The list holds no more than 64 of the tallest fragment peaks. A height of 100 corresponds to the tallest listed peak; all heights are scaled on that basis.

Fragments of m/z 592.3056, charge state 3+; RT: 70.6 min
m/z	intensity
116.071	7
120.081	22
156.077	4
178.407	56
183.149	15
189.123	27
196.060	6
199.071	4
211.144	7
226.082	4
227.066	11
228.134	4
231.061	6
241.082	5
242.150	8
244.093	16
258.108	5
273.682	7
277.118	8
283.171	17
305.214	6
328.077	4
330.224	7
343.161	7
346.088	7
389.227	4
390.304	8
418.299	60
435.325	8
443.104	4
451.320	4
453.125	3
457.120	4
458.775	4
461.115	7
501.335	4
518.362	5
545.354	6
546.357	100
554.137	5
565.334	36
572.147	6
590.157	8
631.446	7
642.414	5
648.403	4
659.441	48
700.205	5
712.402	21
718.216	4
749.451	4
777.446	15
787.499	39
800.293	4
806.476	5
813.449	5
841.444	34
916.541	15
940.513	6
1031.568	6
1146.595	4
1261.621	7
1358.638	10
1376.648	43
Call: (+304.21)-LQLQEDDDDPLIG
Certainty: 99%
Mass error: -0.4 ppm | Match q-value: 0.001 | Taxon: Homo sapiens | Neutral mass: 1773.895 Da | Residues the ladder does not order: P10-L11, I12-G13
Fragment annotation:
183.15  int PL-CO
189.12  y2
211.14  int PL
231.06  int DD
242.15  int QL
258.11  int QE
305.21  cleaved tag
346.09  int DDD
390.30  a1
418.30  b1
461.12  int DDDD
518.36  a2
546.36  b2
631.45  a3
642.41  b3-NH3
659.44  b3
787.50  b4
916.54  b5
1031.57  b6
1146.60  b7
1261.62  b8
1358.64  b9-H2O
1376.65  b9

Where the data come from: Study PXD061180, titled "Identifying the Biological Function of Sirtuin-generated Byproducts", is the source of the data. Sample origin: Homo sapiens. Recorded for this sample: strain: HCT116; material: cell lysate; extract: soluble fraction after 48-58 °C heat gradient; multiplexed treatments: water control, O-acetyl-ADP-ribose, ADP-ribose, nicotinamide, NAD, AMP (1 mM each). The protease used was trypsin. Mass spectrometer Orbitrap Fusion Lumos, fragmentation HCD.